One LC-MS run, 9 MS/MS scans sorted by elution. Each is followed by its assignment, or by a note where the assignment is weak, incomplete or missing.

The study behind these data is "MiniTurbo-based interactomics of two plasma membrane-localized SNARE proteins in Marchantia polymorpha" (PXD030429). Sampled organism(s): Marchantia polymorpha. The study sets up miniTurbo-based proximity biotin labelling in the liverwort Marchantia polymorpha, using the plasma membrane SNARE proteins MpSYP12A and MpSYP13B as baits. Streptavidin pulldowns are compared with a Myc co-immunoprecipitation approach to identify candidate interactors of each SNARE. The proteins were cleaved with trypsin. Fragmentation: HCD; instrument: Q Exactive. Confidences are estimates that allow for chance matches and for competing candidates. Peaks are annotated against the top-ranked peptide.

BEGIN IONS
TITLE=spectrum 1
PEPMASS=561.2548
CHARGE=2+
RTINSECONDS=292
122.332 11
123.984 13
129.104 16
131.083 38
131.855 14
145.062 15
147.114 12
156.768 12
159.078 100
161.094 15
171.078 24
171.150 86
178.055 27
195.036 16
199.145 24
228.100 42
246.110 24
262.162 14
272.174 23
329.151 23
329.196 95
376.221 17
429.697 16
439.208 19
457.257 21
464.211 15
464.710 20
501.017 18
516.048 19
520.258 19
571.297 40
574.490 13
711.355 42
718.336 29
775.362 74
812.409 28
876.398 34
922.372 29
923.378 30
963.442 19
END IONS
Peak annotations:
ion	m/z
y2 +PR	272.174
y3 +G	329.196
y4 +Q	457.257
y5 +N	571.297
y6 +M[+15.9949]	718.336
y7 +G	775.362
y8 +T	876.398
y9 +S	963.442
b2 +TG	159.078
b3 +S	246.110
y7-64	711.355
y8-64	812.409
y8-18^2	429.697
b3-18	228.100
b4-18	329.151
a2	131.083
GS internal	145.062
Ranking: {"TGSTGM[+15.9949]NQGPR": 0.99}

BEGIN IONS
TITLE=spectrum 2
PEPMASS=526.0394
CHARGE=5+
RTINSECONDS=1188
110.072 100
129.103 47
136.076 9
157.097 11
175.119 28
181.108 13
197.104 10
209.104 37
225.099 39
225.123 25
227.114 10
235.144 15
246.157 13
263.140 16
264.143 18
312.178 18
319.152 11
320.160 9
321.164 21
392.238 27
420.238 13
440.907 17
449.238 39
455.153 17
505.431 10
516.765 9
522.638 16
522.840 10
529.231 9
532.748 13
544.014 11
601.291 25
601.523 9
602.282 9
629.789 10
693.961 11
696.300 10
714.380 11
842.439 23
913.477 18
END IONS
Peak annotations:
ion	m/z
y1 +R	175.119
y2 +H	312.178
y3 +H	449.238
y3^2	225.123
y9^2	532.748
y11^2 +GH	629.789
b2 +SH	225.099
b4 +DD	455.153
b7 +LGA	696.300
a2	197.104
precursor-17^5	522.638
GV-28 internal	129.103
GV internal	157.097
H immonium	110.072
precursor-17^5 M+1	522.840
Ranking: {"SHDDLGAKAEQSEGHTDENGVHHR": 0.90}

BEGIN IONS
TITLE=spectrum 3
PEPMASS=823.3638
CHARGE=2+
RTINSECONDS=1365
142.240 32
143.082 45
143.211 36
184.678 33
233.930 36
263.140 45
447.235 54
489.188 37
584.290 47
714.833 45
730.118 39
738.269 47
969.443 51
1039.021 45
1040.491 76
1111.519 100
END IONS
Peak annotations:
ion	m/z
y4	447.235
y5 +H	584.290
y8 +EQQ	969.443
y9 +A	1040.491
y10 +A	1111.519
AA internal	143.082
Ranking: {"SMMGQAAEQQHSQGR": 0.90}

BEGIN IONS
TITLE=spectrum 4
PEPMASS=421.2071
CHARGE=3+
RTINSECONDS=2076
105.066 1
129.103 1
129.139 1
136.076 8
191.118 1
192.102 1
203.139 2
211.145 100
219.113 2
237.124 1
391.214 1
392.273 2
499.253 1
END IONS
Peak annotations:
ion	m/z
y6^2	391.214
y8^2 +TD	499.253
a2	237.124
Y immonium	136.076
Ranking: {"YTTDYDKLSR": 0.60, "another sequence or form": 0.40}

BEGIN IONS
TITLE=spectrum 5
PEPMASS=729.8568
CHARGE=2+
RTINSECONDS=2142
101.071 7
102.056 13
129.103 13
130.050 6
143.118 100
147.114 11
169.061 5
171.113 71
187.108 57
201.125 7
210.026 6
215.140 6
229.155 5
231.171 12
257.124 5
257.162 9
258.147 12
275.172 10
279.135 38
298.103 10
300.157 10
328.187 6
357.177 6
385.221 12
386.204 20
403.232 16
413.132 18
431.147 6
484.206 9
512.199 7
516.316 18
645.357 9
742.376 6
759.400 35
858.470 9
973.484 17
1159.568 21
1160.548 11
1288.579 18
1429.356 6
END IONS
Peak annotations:
ion	m/z
y1 +K	147.114
y2 +Q	275.172
y3 +Q	403.232
y4 +I	516.316
y5 +E	645.357
y6 +N	759.400
y7 +V	858.470
y10 +GED	1159.568
b2 +AV	171.113
b3 +E	300.157
b4 +G	357.177
y1-18	129.103
y2-18	257.162
y2-17	258.147
y3-18	385.221
y3-17	386.204
y6-17	742.376
a2	143.118
QQ internal	257.124
Q immonium	101.071
E immonium	102.056
Ranking: {"AVEGEDVNEIQQK": 0.99}

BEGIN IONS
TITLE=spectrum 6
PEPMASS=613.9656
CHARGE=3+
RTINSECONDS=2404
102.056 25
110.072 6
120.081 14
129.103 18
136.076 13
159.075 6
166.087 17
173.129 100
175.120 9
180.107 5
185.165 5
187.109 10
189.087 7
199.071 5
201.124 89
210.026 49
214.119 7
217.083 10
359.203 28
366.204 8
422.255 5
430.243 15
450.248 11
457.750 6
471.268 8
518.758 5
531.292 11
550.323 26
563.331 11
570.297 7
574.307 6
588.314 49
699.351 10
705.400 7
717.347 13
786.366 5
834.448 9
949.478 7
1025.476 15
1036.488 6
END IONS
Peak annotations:
ion	m/z
y1 +R	175.120
y3 +PS	359.203
y3^2	180.107
y4 +A	430.243
y5 +T	531.292
y6 +G	588.314
y7 +E	717.347
b2 +VN	214.119
b4 +VH	450.248
b5 +I	563.331
b7 +AA	705.400
b8 +E	834.448
b9 +D	949.478
b10^2 +S	518.758
y6-18	570.297
y7-18	699.351
y8-18	786.366
a4	422.255
E immonium	102.056
H immonium	110.072
Ranking: {"VNVHIAAEDSSEGTAPSR": 0.99}

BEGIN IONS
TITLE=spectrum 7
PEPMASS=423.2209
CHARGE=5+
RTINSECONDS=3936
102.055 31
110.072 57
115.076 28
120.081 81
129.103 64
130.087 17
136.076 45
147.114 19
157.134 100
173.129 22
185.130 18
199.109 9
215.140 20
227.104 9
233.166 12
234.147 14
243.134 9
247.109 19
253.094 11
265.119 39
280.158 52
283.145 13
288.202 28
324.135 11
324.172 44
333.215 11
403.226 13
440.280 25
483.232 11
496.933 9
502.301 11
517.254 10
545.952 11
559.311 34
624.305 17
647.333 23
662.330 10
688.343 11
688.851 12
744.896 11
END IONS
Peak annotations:
ion	m/z
y1 +K	147.114
y2 +S	234.147
y3 +V	333.215
y5 +PE	559.311
y5^2	280.158
y13^2	744.896
y13^3	496.933
y14^3 +F	545.952
b2 +AI	185.130
b5 +EYF	624.305
y1-18	129.103
y1-17	130.087
a2	157.134
PE-28 internal	199.109
IE-28 internal	215.140
PE internal	227.104
IE internal	243.134
DH internal	253.094
E immonium	102.055
H immonium	110.072
F immonium	120.081
Y immonium	136.076
Ranking: {"AIEYFLKDHLGEHPEVSK": 0.90}

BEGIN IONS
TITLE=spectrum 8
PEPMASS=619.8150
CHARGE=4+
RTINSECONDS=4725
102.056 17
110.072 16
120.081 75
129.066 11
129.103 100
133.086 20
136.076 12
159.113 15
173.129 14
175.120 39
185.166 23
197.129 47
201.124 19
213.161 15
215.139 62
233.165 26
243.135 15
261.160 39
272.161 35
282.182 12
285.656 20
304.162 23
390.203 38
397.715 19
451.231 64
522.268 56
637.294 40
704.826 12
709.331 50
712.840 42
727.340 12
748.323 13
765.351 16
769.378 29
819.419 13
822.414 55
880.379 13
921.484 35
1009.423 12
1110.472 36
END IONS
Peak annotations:
ion	m/z
y1 +R	175.120
y2 +E	304.162
y3 +F	451.231
y4 +A	522.268
y5 +D	637.294
y6 +Q	765.351
y7 +D	880.379
y8 +E	1009.423
y9 +T	1110.472
y12^2 +SVK	712.840
y13^2 +L	769.378
b2 +EI	243.135
b3 +F	390.203
b6 +EHA	727.340
y6-17	748.323
b6-18	709.331
b7-18	822.414
b8-18	921.484
a1	102.056
a2	215.139
LS-28 internal	173.129
IV-28 internal	185.166
LS internal	201.124
IV internal	213.161
IF-28 internal	233.165
IF internal	261.160
H immonium	110.072
F immonium	120.081
Ranking: {"EIFEHAIVLSVKTEDQDAFER": 0.99}

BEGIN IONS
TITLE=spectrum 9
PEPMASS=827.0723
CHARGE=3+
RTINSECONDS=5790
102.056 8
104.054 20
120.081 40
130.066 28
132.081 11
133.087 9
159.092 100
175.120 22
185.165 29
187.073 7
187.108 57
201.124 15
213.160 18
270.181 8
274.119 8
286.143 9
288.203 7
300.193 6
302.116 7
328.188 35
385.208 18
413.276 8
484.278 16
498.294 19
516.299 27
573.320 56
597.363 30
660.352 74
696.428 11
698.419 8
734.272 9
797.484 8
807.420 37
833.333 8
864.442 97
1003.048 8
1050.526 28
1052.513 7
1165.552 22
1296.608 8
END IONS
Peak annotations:
ion	m/z
y1 +R	175.120
y2 +L	288.203
y4 +PM	516.299
y5 +G	573.320
y6 +S	660.352
y7 +F	807.420
y8 +G	864.442
y9 +W	1050.526
y10 +D	1165.552
b2 +LV	213.160
b3 +D	328.188
b5 +IG	498.294
b6 +V	597.363
b7 +V	696.428
b8 +T	797.484
a2	185.165
a3	300.193
GE internal	187.073
VT internal	201.124
IGV internal	270.181
DW-28 internal	274.119
DIG internal	286.143
DW internal	302.116
VDIG internal	385.208
E immonium	102.056
M immonium	104.054
F immonium	120.081
W immonium	159.092
Ranking: {"LVDIGVVTGEEAMDWGFSGPMLR": 0.99}